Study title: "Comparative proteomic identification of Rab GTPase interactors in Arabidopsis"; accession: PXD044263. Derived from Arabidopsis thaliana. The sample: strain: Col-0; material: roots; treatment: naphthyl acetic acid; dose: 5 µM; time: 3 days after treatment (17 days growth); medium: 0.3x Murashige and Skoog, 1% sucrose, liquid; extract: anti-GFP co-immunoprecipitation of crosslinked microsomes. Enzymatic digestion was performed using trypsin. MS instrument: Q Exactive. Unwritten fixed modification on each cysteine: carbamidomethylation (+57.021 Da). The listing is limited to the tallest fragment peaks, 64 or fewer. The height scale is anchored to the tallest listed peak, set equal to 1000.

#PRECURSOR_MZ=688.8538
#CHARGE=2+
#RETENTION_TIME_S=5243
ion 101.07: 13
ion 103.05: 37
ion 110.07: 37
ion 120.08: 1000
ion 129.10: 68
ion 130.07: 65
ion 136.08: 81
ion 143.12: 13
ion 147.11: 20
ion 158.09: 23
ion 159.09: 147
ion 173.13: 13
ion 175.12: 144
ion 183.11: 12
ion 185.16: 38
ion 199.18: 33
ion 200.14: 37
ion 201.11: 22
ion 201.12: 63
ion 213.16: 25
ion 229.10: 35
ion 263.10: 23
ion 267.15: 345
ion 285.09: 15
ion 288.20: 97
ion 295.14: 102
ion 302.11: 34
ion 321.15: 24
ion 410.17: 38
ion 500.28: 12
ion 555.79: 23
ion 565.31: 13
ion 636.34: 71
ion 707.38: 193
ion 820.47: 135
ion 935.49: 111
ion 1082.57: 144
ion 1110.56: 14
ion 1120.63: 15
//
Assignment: FFFDIAANLYR
How sure: 99%
Modifications: none; Formula: C68H93N15O16; Calculated mass: 1375.6925 Da; Precursor mass error: +0.4 ppm; Intensity explained: 73%; Bond coverage: 7 of 10
Peak assignments: 120.08: imm(F), 136.08: imm(Y), 158.09: y1-NH3, 175.12: y1, 263.10: internal FD, 267.15: a2, 295.14: b2, 321.15: y2-NH3, 410.17: internal FFD, 565.31: y4, 636.34: y5, 707.38: y6, 820.47: y7, 935.49: y8, 1082.57: y9